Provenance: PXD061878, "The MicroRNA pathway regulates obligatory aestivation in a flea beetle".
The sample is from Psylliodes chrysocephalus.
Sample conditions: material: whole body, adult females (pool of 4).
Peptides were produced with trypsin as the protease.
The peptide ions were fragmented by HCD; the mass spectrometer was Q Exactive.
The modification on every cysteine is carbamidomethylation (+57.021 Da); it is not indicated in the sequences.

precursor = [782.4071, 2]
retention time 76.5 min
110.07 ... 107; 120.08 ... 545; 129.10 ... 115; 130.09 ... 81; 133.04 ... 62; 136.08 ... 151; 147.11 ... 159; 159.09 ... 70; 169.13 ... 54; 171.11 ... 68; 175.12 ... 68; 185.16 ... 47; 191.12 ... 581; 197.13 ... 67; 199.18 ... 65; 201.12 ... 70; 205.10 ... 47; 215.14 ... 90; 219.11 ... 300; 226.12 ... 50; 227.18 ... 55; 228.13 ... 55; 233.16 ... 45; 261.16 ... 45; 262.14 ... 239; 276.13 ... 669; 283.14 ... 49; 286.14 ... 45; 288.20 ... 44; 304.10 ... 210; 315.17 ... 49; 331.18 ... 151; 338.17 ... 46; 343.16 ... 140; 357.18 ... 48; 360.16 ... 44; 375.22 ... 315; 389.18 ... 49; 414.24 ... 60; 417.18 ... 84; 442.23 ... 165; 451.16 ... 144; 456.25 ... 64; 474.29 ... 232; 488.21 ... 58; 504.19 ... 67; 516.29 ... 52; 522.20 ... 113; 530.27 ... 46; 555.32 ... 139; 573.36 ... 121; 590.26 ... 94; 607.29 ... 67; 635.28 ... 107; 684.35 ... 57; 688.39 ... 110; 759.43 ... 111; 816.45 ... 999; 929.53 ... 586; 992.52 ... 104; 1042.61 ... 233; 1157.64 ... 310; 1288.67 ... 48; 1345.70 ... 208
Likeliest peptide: AFGMDLLGADVVIDK
Certainty: secure, 99%
PTMs: none
Intensity explained: 77%
Bonds covered: 13 of 14
Organism: Psylliodes chrysocephalus
Peak identities: 120.08 (immonium F) | 129.10 (y1-18) | 130.09 (y1-17) | 147.11 (y1) | 171.11 (LG internal) | 191.12 (a2) | 199.18 (LL-28 internal) | 205.10 (FG internal) | 219.11 (b2) | 227.18 (LL internal) | 262.14 (y2) | 276.13 (b3) | 286.14 (ADV internal) | 304.10 (GMD internal) | 343.16 (GADV internal) | 357.18 (LGAD internal) | 360.16 (MDL internal) | 375.22 (y3) | 417.18 (GMDL internal) | 451.16 (FGMD internal) | 474.29 (y4) | 504.19 (b5-18) | 522.20 (b5) | 573.36 (y5) | 607.29 (a6) | 635.28 (b6) | 688.39 (y6) | 759.43 (y7) | 816.45 (y8) | 929.53 (y9) | 1042.61 (y10) | 1157.64 (y11) | 1288.67 (y12) | 1345.70 (y13)